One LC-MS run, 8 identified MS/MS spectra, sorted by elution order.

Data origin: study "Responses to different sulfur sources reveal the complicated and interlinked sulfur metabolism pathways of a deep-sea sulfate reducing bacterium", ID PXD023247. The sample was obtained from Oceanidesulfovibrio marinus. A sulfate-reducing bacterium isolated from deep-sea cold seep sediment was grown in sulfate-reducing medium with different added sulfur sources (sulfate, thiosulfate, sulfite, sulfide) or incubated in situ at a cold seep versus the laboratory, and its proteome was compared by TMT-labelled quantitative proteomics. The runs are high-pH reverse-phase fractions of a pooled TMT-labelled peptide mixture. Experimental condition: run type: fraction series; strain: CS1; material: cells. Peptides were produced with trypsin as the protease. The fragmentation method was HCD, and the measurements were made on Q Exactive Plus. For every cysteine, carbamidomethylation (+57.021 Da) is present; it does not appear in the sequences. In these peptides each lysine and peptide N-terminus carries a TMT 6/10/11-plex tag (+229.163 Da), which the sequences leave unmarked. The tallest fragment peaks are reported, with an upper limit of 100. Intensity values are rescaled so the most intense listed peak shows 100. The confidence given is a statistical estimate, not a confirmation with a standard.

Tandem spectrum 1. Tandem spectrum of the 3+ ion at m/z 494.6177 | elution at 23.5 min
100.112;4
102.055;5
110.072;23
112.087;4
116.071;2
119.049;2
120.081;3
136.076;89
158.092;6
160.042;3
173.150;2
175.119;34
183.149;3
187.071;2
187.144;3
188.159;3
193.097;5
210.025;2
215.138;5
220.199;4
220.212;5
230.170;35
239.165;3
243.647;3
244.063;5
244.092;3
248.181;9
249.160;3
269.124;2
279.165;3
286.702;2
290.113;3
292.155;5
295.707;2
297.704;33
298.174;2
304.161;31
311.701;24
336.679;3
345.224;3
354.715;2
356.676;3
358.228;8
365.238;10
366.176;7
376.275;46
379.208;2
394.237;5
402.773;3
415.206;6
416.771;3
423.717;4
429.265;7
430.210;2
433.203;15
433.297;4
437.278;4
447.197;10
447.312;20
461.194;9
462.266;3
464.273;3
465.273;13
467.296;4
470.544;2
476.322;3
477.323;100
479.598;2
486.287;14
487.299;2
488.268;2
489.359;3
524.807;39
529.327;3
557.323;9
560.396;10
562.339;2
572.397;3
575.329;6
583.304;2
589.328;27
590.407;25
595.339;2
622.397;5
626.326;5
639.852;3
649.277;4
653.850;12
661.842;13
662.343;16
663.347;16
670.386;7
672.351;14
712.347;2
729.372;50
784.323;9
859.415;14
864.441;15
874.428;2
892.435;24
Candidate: QAGADGYITK 99%
Precursor error: +1.4 ppm | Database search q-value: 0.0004 | Taxon: Oceanidesulfovibrio marinus | Residues the ladder does not order: none
Peak identities:
ion	m/z
immonium Y	136.076
cleaved tag	230.170
y2++	239.165
int(GAD)	244.092
y3-H2O++	286.702
y3++	295.707
b1	358.228
y1	376.275
b2	429.265
y2	477.323
b3	486.287
a4	529.327
b4	557.323
y3-H2O	572.397
y3	590.407
b5	672.351
b6-NH3	712.347
b6	729.372
a7	864.441
b7-H2O	874.428
b7	892.435

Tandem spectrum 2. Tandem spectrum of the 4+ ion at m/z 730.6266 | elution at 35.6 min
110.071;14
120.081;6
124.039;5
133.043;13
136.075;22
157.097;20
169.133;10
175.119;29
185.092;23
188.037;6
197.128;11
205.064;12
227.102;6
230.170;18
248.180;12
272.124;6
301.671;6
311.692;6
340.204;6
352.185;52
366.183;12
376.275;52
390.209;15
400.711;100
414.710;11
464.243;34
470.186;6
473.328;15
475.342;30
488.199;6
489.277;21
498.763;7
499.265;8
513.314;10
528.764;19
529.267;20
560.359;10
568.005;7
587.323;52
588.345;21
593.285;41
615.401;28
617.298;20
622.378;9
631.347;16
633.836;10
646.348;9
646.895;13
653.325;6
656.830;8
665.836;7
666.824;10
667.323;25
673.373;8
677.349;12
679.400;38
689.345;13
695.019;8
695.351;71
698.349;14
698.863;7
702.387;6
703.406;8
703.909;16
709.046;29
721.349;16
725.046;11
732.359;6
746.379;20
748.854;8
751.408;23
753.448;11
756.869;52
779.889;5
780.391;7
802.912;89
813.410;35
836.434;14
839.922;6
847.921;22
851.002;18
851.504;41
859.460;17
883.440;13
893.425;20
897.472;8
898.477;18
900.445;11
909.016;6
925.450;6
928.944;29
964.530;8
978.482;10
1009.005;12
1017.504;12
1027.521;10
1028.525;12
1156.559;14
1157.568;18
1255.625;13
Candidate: ATEAIQCAHTEAICAVN[+0.9840]GIGM[+15.9949]VK 95%
Precursor error: +2.3 ppm | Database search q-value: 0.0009 | Taxon: Oceanidesulfovibrio marinus | Residues the ladder does not order: A1-T10, N17-I19
Peak identities:
ion	m/z
immonium H	110.071
immonium C(cam)	133.043
cleaved tag	230.170
y3++	311.692
y4++	340.204
y1	376.275
y2	475.342
y4-CH4SO	615.401
y3	622.378
b10++	656.830
y4	679.400
b11++	721.349
b12++	756.869
b13++	813.410
b14++	893.425
b15++	928.944
y7	964.530
b16++	978.482

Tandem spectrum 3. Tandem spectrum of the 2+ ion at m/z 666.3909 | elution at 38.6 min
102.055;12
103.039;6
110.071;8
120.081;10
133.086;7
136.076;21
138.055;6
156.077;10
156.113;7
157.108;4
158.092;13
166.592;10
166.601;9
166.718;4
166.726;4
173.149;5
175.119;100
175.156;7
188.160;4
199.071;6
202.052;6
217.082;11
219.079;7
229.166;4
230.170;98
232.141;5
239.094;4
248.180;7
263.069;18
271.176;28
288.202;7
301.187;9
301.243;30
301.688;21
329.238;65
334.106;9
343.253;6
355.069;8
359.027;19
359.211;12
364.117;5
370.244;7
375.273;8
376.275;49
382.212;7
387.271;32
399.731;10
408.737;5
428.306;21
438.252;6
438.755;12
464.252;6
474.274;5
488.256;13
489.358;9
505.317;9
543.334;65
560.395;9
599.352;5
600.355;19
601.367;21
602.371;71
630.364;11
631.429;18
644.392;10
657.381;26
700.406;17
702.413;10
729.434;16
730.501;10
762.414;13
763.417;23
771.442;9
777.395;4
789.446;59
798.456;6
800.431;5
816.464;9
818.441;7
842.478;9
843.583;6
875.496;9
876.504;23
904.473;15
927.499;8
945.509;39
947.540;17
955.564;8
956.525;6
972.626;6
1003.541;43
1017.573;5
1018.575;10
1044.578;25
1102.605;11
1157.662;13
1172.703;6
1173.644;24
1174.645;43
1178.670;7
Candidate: VVDSVSEVLR 99%
Precursor error: +1.0 ppm | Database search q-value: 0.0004 | Taxon: Oceanidesulfovibrio marinus | Peptide ends: one end was not made by the enzyme | Residues the ladder does not order: none
Peak identities:
ion	m/z
immonium E	102.055
y1-H2O	157.108
y1-NH3	158.092
y1	175.119
int(SE-H2O)	199.071
int(SE)	217.082
cleaved tag	230.170
y2-NH3	271.176
y2	288.202
a1	301.243
b1	329.238
y3-NH3	370.244
y3	387.271
b2	428.306
b3	543.334
a4	602.371
b4	630.364
precursor-H2O++	657.381
y6	702.413
b5	729.434
y7-H2O	771.442
y7	789.446
b6-H2O	798.456
b6	816.464
y8	904.473
b7-H2O	927.499
b7	945.509
y9	1003.541
b8	1044.578
b9	1157.662

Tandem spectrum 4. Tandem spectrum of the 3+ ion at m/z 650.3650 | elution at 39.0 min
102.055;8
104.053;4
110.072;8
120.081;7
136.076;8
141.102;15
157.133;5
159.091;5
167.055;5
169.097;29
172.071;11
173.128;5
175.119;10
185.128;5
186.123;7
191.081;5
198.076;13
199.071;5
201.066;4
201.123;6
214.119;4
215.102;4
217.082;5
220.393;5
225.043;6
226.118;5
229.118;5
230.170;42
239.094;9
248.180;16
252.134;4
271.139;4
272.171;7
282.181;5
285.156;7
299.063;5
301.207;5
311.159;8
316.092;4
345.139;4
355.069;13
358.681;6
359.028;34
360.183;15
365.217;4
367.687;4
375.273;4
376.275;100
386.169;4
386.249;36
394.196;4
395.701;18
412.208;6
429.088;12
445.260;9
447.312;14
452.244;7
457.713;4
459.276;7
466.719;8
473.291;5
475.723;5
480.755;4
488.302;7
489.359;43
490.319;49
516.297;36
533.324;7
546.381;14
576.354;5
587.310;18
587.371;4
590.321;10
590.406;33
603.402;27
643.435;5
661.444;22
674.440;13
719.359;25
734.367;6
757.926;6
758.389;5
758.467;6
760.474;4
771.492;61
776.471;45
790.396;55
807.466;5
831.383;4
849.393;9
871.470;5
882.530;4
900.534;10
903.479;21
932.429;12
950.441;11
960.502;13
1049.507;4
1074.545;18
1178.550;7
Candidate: TQMEALGNVN[+0.9840]ATIK 90%
Precursor error: +1.4 ppm | Taxon: Oceanidesulfovibrio marinus | Residues the ladder does not order: T1-Q2
Peak identities:
ion	m/z
immonium E	102.055
immonium M	104.053
cleaved tag	230.170
int(GNV)	271.139
int(LGN)	285.156
y1	376.275
int(GNVN[+0.9840])	386.169
b2	459.276
y2	489.359
b3	590.321
y3	590.406
y4-H2O	643.435
y4	661.444
b4	719.359
y5-H2O	758.467
y5	776.471
b5	790.396
b6	903.479
b7	960.502
b8	1074.545

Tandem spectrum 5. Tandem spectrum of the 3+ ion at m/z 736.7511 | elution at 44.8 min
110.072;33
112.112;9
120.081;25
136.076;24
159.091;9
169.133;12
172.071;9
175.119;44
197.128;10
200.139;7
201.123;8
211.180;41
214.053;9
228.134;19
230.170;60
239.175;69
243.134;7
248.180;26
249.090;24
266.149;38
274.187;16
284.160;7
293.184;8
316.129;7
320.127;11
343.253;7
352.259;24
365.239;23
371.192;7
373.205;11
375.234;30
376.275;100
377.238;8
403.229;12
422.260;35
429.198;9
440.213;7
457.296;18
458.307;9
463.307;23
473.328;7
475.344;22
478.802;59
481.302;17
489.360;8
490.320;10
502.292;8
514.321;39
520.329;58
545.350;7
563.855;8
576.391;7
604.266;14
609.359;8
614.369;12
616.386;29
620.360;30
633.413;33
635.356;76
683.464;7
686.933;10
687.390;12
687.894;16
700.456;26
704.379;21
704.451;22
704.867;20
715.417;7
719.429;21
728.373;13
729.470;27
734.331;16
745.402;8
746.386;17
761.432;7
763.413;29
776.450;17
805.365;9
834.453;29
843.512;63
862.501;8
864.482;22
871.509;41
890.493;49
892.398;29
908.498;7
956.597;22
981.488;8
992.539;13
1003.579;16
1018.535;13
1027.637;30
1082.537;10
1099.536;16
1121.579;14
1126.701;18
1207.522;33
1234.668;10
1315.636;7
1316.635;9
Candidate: TLTAINLAVTM[+15.9949]AQN[+0.9840]GSK 99%
Precursor error: +3.5 ppm | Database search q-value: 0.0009 | Taxon: Oceanidesulfovibrio marinus | Residues the ladder does not order: T1-T3
Peak identities:
ion	m/z
cleaved tag	230.170
int(TM[+15.9949]A)	320.127
y5-H2O++	373.205
y1	376.275
y2	463.307
y3	520.329
b3	545.350
b4	616.386
y4	635.356
precursor-CH4SO+++	715.417
b5	729.470
y5-H2O	745.402
y5-NH3	746.386
y5	763.413
y6	834.453
b6	843.512
b7	956.597
y7	981.488
y8-CH4SO	1018.535
b8	1027.637
y8	1082.537
b9	1126.701

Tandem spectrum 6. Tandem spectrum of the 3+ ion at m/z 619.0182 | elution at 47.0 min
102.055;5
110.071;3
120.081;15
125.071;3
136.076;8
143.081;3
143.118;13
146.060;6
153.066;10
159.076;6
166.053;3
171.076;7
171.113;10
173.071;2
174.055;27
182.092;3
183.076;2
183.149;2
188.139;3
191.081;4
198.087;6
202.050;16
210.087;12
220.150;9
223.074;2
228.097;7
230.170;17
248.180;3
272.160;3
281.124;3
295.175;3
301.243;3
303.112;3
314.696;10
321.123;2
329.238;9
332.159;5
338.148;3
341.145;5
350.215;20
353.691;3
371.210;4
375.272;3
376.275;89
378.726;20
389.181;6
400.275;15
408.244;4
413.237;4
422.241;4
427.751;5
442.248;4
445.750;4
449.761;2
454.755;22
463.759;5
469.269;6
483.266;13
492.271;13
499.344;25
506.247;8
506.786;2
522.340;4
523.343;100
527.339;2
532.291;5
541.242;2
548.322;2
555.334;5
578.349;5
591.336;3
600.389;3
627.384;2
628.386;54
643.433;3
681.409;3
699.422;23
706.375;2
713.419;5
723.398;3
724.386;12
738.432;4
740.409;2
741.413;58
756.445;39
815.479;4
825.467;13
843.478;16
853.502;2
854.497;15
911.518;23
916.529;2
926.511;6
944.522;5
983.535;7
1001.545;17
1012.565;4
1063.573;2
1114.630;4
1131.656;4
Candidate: VAVEAGSTGLW[+31.9898]FK 90%
Precursor error: +1.9 ppm | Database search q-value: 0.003 | Taxon: Oceanidesulfovibrio marinus | Residues the ladder does not order: none
Peak identities:
ion	m/z
immonium E	102.055
immonium F	120.081
int(AV-CO)	143.118
int(TG)	159.076
int(AV)	171.113
cleaved tag	230.170
int(TGL)	272.160
a1	301.243
b1	329.238
int(LW[+31.9898])	332.159
y3++	371.210
y1	376.275
int(GLW[+31.9898])	389.181
b2	400.275
y4++	427.751
b3	499.344
y6++	506.786
y2	523.343
a4	600.389
b4	628.386
b5-H2O	681.409
b5	699.422
y3-H2O	723.398
y3-NH3	724.386
b6-H2O	738.432
y3	741.413
b6	756.445
a7	815.479
b7-H2O	825.467
b7	843.478
y4	854.497
y5	911.518
a8	916.529
b8-H2O	926.511
b8	944.522
b9-H2O	983.535
b9	1001.545
y6	1012.565
b10	1114.630

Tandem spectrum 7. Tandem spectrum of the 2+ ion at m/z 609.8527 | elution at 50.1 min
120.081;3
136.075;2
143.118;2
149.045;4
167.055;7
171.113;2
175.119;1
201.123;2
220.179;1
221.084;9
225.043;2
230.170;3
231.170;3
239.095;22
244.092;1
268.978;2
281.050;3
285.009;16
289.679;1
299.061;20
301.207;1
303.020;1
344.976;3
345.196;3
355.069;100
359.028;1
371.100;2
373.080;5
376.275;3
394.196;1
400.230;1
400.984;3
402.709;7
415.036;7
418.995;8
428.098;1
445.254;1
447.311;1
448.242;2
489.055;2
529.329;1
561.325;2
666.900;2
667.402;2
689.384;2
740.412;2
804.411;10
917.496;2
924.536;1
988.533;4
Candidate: AM[+15.9949]LQDIAVL 90%
Precursor error: +1.3 ppm | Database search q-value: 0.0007 | Taxon: Oceanidesulfovibrio marinus | Peptide ends: one end was not made by the enzyme | Residues the ladder does not order: V8-L9
Peak identities:
ion	m/z
cleaved tag	230.170
y2	231.170
b1	301.207
b2	448.242
b3	561.325
b4	689.384
b5-CH4SO	740.412
b5	804.411
b6	917.496
b7-CH4SO	924.536
b7	988.533

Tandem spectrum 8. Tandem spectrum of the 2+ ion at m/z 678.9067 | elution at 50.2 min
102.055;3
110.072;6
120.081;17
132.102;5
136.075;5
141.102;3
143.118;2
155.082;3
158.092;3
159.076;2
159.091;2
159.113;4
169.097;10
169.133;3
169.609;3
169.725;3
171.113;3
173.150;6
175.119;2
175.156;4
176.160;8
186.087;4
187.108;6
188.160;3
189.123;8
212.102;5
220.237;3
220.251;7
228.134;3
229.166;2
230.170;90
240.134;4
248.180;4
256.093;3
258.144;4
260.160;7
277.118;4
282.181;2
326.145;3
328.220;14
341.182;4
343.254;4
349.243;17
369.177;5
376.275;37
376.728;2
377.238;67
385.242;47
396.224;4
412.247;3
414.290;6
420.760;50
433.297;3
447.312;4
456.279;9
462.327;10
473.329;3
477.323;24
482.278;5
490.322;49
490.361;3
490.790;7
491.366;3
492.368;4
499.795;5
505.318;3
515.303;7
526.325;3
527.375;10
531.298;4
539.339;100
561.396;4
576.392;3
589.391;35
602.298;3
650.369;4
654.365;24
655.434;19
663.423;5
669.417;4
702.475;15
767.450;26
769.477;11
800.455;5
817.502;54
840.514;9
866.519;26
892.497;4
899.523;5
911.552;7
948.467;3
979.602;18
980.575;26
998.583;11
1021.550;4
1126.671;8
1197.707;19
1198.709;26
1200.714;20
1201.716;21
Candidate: IALQNAASVAGL 90%
Precursor error: +1.0 ppm | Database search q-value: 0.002 | Taxon: Oceanidesulfovibrio marinus | Peptide ends: one end was not made by the enzyme | Residues the ladder does not order: none
Peak identities:
ion	m/z
y1	132.102
y2-H2O	171.113
y2	189.123
cleaved tag	230.170
y3	260.160
b1	343.254
b2	414.290
b3	527.375
b4	655.434
b5	769.477
b6	840.514
b7	911.552
b8-H2O	980.575
b8	998.583